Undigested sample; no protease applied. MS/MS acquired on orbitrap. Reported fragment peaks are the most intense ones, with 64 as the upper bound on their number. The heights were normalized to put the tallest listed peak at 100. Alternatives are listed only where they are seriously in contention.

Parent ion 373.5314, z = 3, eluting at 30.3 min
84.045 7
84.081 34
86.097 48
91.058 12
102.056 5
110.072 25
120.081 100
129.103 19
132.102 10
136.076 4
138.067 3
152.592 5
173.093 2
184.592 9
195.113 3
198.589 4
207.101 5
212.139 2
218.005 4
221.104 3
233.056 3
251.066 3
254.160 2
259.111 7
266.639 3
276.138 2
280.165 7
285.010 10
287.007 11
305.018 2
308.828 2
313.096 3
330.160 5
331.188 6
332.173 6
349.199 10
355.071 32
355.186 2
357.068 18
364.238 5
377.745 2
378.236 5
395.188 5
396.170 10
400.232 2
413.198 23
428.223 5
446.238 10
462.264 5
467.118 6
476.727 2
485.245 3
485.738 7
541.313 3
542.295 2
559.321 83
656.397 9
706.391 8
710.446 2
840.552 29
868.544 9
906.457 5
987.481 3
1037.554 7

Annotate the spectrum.
y1 = 132.102, y4 = 462.264, y5 = 559.321, y5 2+ = 280.165, y6 = 706.391, b2 = 276.138, b3 = 413.198, b3 2+ = 207.101, b8 = 987.481, y5-H2O = 541.313, y5-NH3 = 542.295, b2-CH4SO = 212.139, b2-NH3 = 259.111, b3-CH4SO = 349.199, b3-H2O = 395.188, b3-NH3 = 396.170, b3-NH3 2+ = 198.589, b8-H2O 2+ = 485.245, b8-NH3 2+ = 485.738, int(PR) = 254.160, int(PRSS) = 428.223, imm(K-NH3) = 84.081, imm(L/I) = 86.097, imm(H) = 110.072, imm(F) = 120.081

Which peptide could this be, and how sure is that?
KM(ox)HFPRSSL, 99%

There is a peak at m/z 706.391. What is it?
The identity of the m/z 706.391 peak is y6: the last 6 residues (FPRSSL), charge 1+.

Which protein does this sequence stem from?
Inactive tyrosine-protein kinase 7 (PTK7, Q13308), residues 788 to 796.

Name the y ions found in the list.
y1, y4, y5 and y6.

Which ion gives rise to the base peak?
m/z 120.081: imm(F), the immonium ion of phenylalanine.